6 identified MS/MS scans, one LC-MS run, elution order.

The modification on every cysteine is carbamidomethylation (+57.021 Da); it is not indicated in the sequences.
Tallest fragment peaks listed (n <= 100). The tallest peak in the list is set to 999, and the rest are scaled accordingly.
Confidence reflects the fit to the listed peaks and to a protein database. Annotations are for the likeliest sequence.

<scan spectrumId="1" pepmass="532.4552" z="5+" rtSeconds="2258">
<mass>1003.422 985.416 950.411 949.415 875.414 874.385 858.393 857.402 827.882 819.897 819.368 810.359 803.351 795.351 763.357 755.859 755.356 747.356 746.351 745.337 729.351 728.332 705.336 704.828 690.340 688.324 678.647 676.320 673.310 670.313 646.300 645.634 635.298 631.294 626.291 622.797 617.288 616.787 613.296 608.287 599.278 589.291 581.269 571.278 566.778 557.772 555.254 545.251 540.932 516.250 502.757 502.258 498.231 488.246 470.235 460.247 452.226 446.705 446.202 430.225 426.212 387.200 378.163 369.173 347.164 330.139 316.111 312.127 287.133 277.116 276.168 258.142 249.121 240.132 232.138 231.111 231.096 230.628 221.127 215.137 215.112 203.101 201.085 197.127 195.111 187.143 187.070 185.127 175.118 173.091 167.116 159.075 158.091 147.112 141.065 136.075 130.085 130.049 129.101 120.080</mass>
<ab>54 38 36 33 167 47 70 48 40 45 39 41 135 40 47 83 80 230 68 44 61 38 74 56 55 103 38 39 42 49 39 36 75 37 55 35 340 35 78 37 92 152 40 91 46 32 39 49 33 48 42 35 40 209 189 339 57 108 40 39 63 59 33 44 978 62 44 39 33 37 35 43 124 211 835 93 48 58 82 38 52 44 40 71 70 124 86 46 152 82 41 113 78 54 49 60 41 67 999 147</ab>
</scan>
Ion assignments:
m/z 175.118: y(1) +R
m/z 232.138: y(2) +G
m/z 347.164: y(3) +D
m/z 460.247: y(4) +I
m/z 230.628: y(4) 2+
m/z 589.291: y(5) +E
m/z 690.340: y(6) +T
m/z 747.356: y(7) +G
m/z 875.414: y(8) +Q
m/z 502.258: y(9) 2+ +K
m/z 566.778: y(10) 2+ +E
m/z 631.294: y(11) 2+ +E
m/z 704.828: y(12) 2+ +F
m/z 755.356: y(13) 2+ +T
m/z 613.296: y(16) 3+ +AEK
m/z 277.116: b(2) +EF
m/z 635.298: b(5) +KTE
m/z 446.705: b(8) 2+ +ADA
m/z 158.091: y(1)-NH3
m/z 215.112: y(2)-NH3
m/z 330.139: y(3)-NH3
m/z 571.278: y(5)-H2O
m/z 673.310: y(6)-NH3
m/z 729.351: y(7)-H2O
m/z 857.402: y(8)-H2O
m/z 858.393: y(8)-NH3
m/z 557.772: y(10)-H2O 2+
m/z 746.351: y(13)-H2O 2+
m/z 387.200: b(3)-H2O
m/z 488.246: b(4)-H2O
m/z 617.288: b(5)-H2O
m/z 688.324: b(6)-H2O
m/z 803.351: b(7)-H2O
m/z 874.385: b(8)-H2O
m/z 1003.422: b(9)-H2O
m/z 616.787: b(11)-H2O 2+
m/z 819.368: b(14)-H2O 2+
m/z 249.121: a(2)
m/z 141.065: internal-GT-H2O
m/z 159.075: internal-GT
m/z 173.091: internal-EA-CO
m/z 187.070: internal-AD
m/z 201.085: internal-EA
m/z 203.101: internal-TE-CO
m/z 231.096: internal-TE
m/z 240.132: internal-EK-H2O
m/z 258.142: internal-EK
m/z 276.168: internal-FK
m/z 287.133: internal-QGT
m/z 316.111: internal-EAD
m/z 378.163: internal-TFE
m/z 430.225: internal-KTEA
m/z 120.080: imm(F)
m/z 502.757: y(9) 2+ isotope
m/z 705.336: y(12) 2+ isotope
m/z 755.859: y(13) 2+ isotope
Assignment: EFKTEADAEKTFEEKQGTEIDGR, 0.99
Molecular formula: C113H176N30O44

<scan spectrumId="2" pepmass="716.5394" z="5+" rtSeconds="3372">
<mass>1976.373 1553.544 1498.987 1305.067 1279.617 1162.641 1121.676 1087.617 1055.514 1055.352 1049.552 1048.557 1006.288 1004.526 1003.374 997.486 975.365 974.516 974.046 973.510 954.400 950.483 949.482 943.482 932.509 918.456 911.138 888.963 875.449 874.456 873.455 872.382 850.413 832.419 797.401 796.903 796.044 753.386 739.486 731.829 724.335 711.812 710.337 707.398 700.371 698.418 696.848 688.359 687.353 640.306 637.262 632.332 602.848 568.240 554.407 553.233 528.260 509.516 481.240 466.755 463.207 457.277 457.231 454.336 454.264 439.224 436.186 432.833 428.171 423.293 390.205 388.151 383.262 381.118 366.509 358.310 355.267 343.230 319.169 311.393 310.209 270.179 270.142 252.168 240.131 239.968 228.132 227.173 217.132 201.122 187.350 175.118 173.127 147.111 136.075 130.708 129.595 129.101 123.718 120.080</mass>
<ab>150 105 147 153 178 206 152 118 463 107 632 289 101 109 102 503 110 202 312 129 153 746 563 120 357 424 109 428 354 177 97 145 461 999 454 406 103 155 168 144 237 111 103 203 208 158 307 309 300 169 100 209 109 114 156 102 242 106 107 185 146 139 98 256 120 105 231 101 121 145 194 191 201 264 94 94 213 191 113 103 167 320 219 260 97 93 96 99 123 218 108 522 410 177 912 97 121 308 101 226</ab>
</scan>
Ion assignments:
m/z 175.118: y(1) +R
m/z 319.169: y(3) +GS
m/z 390.205: y(4) +A
m/z 632.332: y(6) +EL
m/z 918.456: y(9) +SAQ
m/z 1055.514: y(10) +H
m/z 528.260: y(10) 2+
m/z 640.306: y(12) 2+ +SH
m/z 696.848: y(13) 2+ +L
m/z 753.386: y(14) 2+ +L
m/z 796.903: y(15) 2+ +S
m/z 832.419: y(16) 2+ +A
m/z 888.963: y(17) 2+ +L
m/z 997.486: y(19) 2+ +GC
m/z 201.122: b(2) +LS
m/z 439.224: b(4) +TH
m/z 724.335: b(7) +NGN
m/z 436.186: b(8) 2+ +M(+15.99)
m/z 568.240: b(10) 2+ +YT
m/z 711.812: b(13) 2+ +SSL
m/z 173.127: a(2)
m/z 381.118: internal-YGC
m/z 136.075: imm(Y)
m/z 797.401: y(15) 2+ isotope
Assignment: LSTHNGNM(+15.99)YTSSLYGCLASLLSHHSAQELAGSR, 0.99
Molecular formula: C150H236N46O52S2

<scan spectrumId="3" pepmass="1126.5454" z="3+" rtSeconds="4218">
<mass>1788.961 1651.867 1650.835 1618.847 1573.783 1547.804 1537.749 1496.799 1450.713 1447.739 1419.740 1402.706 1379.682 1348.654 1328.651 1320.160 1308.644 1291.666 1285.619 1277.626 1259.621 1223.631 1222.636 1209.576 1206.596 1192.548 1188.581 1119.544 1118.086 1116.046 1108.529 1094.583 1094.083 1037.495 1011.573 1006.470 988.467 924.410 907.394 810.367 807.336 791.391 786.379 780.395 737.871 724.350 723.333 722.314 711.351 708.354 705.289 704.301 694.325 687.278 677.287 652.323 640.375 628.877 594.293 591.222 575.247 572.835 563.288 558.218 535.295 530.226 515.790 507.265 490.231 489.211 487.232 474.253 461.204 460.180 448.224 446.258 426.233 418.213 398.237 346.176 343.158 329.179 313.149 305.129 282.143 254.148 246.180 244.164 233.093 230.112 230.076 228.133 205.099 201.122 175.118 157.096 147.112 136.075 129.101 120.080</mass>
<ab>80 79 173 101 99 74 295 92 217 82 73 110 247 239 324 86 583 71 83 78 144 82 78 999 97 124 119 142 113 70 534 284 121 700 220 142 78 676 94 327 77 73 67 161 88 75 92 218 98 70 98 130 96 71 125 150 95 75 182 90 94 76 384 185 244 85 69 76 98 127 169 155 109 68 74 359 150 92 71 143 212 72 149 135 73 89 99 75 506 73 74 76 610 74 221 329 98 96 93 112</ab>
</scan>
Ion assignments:
m/z 175.118: y(1) +R
m/z 507.265: y(4) +NFA
m/z 594.293: y(5) +S
m/z 723.333: y(6) +E
m/z 810.367: y(7) +S
m/z 924.410: y(8) +N
m/z 1037.495: y(9) +L
m/z 1108.529: y(10) +A
m/z 1209.576: y(11) +T
m/z 1308.644: y(12) +V
m/z 1379.682: y(13) +A
m/z 1450.713: y(14) +A
m/z 1537.749: y(15) +S
m/z 1650.835: y(16) +L
m/z 1116.046: y(21) 2+
m/z 1328.651: y(25) 2+
m/z 233.093: b(2) +TM
m/z 346.176: b(3) +L
m/z 461.204: b(4) +D
m/z 575.247: b(5) +N
m/z 722.314: b(6) +F
m/z 1192.548: y(11)-NH3
m/z 558.218: b(5)-NH3
m/z 704.301: b(6)-H2O
m/z 705.289: b(6)-NH3
m/z 205.099: a(2)
m/z 201.122: internal-LS
m/z 228.133: internal-NL
m/z 230.076: internal-DN
m/z 230.112: internal-SAA
m/z 313.149: internal-PTN
m/z 329.179: internal-TNL
m/z 343.158: internal-LDN
m/z 426.233: internal-PTNL
m/z 563.288: internal-PTNLH
m/z 120.080: imm(F)
Assignment: TMLDNFPTNLHPMSQLSAAVTALNSESNFAR, 0.99
Molecular formula: C145H229N41O48S2

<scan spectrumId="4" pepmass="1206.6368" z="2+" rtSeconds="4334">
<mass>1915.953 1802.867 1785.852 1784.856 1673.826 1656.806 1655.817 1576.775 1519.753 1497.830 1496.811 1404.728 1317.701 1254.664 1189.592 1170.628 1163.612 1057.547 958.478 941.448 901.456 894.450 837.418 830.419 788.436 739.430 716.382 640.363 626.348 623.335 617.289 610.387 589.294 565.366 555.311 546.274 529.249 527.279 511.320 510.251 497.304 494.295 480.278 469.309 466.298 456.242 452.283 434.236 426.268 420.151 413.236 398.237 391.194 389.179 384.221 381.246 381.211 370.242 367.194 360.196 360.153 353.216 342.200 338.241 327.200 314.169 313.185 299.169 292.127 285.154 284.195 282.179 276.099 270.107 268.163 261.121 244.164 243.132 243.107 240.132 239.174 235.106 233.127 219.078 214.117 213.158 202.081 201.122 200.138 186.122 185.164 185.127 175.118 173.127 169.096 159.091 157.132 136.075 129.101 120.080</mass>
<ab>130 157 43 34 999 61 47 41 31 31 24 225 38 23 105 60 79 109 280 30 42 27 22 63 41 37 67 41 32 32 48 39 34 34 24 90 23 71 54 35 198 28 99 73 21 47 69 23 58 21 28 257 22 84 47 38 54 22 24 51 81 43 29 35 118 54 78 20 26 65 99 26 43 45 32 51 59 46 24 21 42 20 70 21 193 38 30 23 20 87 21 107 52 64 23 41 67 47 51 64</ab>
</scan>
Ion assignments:
m/z 175.118: y(1) +R
m/z 360.196: y(3) +GQ
m/z 546.274: y(4) +W
m/z 716.382: y(6) +GI
m/z 830.419: y(7) +N
m/z 901.456: y(8) +A
m/z 958.478: y(9) +G
m/z 1057.547: y(10) +V
m/z 1170.628: y(11) +L
m/z 1317.701: y(12) +F
m/z 1404.728: y(13) +S
m/z 1519.753: y(14) +D
m/z 1576.775: y(15) +G
m/z 1673.826: y(16) +P
m/z 837.418: y(16) 2+
m/z 1802.867: y(17) +E
m/z 1915.953: y(18) +L
m/z 185.127: b(2) +AL
m/z 284.195: b(3) +V
m/z 398.237: b(4) +N
m/z 497.304: b(5) +V
m/z 610.387: b(6) +L
m/z 739.430: b(7) +E
m/z 529.249: y(4)-NH3
m/z 941.448: y(9)-NH3
m/z 1655.817: y(16)-H2O
m/z 1656.806: y(16)-NH3
m/z 1784.856: y(17)-H2O
m/z 1785.852: y(17)-NH3
m/z 381.211: b(4)-NH3
m/z 480.278: b(5)-NH3
m/z 157.132: a(2)
m/z 370.242: a(4)
m/z 469.309: a(5)
m/z 185.164: internal-LV-CO
m/z 186.122: internal-VN-CO
m/z 213.158: internal-LV
m/z 214.117: internal-VN
m/z 235.106: internal-SF
m/z 243.107: internal-GAN
m/z 243.132: internal-LE
m/z 270.107: internal-PGD
m/z 285.154: internal-NGI
m/z 313.185: internal-VNV
m/z 327.200: internal-LVN
m/z 342.200: internal-VLE
m/z 426.268: internal-LVNV
m/z 456.242: internal-NVLE
m/z 617.289: internal-PGDSFL
m/z 120.080: imm(F)
m/z 159.091: imm(W)
Assignment: ALVNVLEPGDSFLVGANGIWGQR, 0.99
Molecular formula: C109H170N30O32

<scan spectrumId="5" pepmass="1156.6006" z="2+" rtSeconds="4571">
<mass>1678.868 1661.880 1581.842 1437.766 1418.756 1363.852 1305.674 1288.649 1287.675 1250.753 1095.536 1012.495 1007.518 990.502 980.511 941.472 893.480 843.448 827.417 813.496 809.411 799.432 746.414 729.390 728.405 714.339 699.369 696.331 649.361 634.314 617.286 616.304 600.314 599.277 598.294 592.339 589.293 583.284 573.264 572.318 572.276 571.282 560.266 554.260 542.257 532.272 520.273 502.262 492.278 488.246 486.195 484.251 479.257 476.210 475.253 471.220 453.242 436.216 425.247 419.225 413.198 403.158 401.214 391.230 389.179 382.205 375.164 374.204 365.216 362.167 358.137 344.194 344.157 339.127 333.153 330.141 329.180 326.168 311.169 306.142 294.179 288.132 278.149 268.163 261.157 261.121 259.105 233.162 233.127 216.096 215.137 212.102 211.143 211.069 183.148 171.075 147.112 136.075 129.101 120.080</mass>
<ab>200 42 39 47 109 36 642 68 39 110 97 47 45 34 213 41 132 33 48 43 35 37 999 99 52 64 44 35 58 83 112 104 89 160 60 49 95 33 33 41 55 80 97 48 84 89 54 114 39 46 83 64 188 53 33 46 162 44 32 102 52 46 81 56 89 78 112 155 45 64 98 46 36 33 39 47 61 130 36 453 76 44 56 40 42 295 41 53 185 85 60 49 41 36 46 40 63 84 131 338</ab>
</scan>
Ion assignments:
m/z 147.112: y(1) +K
m/z 294.179: y(2) +F
m/z 365.216: y(3) +A
m/z 479.257: y(4) +N
m/z 592.339: y(5) +I
m/z 649.361: y(6) +G
m/z 746.414: y(7) +P
m/z 893.480: y(8) +F
m/z 980.511: y(9) +S
m/z 1095.536: y(10) +D
m/z 1305.674: y(12) +PL
m/z 1418.756: y(13) +L
m/z 1678.868: y(15) +PY
m/z 306.142: b(3) +TGF
m/z 419.225: b(4) +L
m/z 520.273: b(5) +T
m/z 634.314: b(6) +N
m/z 1007.518: b(9) +PYL
m/z 129.101: y(1)-H2O
m/z 729.390: y(7)-NH3
m/z 1288.649: y(12)-NH3
m/z 288.132: b(3)-H2O
m/z 401.214: b(4)-H2O
m/z 502.262: b(5)-H2O
m/z 616.304: b(6)-H2O
m/z 617.286: b(6)-NH3
m/z 714.339: b(7)-NH3
m/z 278.149: a(3)
m/z 391.230: a(4)
m/z 492.278: a(5)
m/z 183.148: internal-LP-CO
m/z 211.143: internal-LP
m/z 212.102: internal-NP
m/z 215.137: internal-LT
m/z 216.096: internal-TN
m/z 233.127: internal-PY-CO
m/z 233.162: internal-FL-CO
m/z 261.121: internal-PY
m/z 261.157: internal-FL
m/z 268.163: internal-PGI
m/z 311.169: internal-LTN-H2O
m/z 326.168: internal-PLD
m/z 329.180: internal-LTN
m/z 333.153: internal-NAF
m/z 374.204: internal-PYL
m/z 375.164: internal-NPY
m/z 382.205: internal-PGIN
m/z 389.179: internal-SFPG
m/z 413.198: internal-PLDS
m/z 453.242: internal-PGINA
m/z 476.210: internal-TNPY
m/z 488.246: internal-NPYL
m/z 560.266: internal-PLDSF
m/z 699.369: internal-PYLPLD
m/z 120.080: imm(F)
m/z 136.075: imm(Y)
Assignment: TGFLTNPYLPLDSFPGINAFK, 0.99
Molecular formula: C111H162N24O30

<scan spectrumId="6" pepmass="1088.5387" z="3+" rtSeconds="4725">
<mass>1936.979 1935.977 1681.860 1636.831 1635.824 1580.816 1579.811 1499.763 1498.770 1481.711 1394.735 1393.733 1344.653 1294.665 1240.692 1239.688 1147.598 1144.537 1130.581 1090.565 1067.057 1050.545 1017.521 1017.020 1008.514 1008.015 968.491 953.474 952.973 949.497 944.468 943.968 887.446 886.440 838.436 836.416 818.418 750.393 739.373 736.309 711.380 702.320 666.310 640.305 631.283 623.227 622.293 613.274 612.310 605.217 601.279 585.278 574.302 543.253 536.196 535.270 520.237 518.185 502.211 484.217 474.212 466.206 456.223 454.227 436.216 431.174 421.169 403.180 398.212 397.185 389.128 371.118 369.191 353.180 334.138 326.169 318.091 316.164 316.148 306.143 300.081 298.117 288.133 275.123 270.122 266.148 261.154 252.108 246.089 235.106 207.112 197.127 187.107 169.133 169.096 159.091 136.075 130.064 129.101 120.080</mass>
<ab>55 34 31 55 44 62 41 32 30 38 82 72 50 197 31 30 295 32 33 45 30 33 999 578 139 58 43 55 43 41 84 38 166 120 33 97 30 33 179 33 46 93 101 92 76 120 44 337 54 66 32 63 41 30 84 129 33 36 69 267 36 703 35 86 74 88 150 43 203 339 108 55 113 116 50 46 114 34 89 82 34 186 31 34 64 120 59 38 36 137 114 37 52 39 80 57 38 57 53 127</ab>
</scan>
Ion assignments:
m/z 261.154: y(2) +NK
m/z 398.212: y(3) +H
m/z 535.270: y(4) +H
m/z 666.310: y(5) +M
m/z 836.416: y(7) +GI
m/z 949.497: y(8) +L
m/z 1050.545: y(9) +T
m/z 1147.598: y(10) +P
m/z 574.302: y(10) 2+
m/z 1294.665: y(11) +F
m/z 1393.733: y(12) +V
m/z 1579.811: y(13) +W
m/z 1935.977: y(17)
m/z 968.491: y(17) 2+
m/z 1017.020: y(18) 2+ +P
m/z 298.117: b(2) +(-17.03)-QW
m/z 397.185: b(3) +V
m/z 484.217: b(4) +S
m/z 631.283: b(5) +F
m/z 702.320: b(6) +A
m/z 129.101: y(1)-H2O
m/z 1130.581: y(10)-NH3
m/z 1008.015: y(18)-H2O 2+
m/z 1008.514: y(18)-NH3 2+
m/z 466.206: b(4)-H2O
m/z 613.274: b(5)-H2O
m/z 270.122: a(2)
m/z 369.191: a(3)
m/z 456.223: a(4)
m/z 169.096: internal-PA
m/z 169.133: internal-VP-CO
m/z 187.107: internal-VS
m/z 197.127: internal-VP
m/z 207.112: internal-SF-CO
m/z 235.106: internal-SF
m/z 252.108: internal-HN
m/z 266.148: internal-PPA
m/z 275.123: internal-HH
m/z 288.133: internal-TW
m/z 300.081: internal-DSD-H2O
m/z 306.143: internal-SFA
m/z 316.148: internal-SDI
m/z 318.091: internal-DSD
m/z 334.138: internal-FAD
m/z 353.180: internal-PPAS
m/z 389.128: internal-ADSD
m/z 421.169: internal-SFAD
m/z 431.174: internal-DSDI
m/z 454.227: internal-PPAST
m/z 543.253: internal-PASTW
m/z 640.305: internal-PPASTW
m/z 120.080: imm(F)
m/z 159.091: imm(W)
m/z 1017.521: y(18) 2+ isotope
m/z 1394.735: y(12) isotope
m/z 1580.816: y(13) isotope
m/z 1936.979: y(17) isotope
Assignment: (-17.03)-QWVSFADSDIVPPASTWVFPTLGIMHHNK, 0.99
Molecular formula: C153H219N37O41S

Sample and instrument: organism=Homo sapiens. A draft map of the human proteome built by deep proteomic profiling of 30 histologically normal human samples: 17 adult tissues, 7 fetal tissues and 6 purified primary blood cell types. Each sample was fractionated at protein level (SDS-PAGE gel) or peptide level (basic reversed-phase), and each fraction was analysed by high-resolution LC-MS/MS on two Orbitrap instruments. Experimental condition: clinical group: histologically normal; time: fetal; material: liver; extract: basic reversed-phase peptide fractionation; method: basic reversed-phase fractionation, LTQ Orbitrap Elite; fraction: 03. Fragmentation: HCD.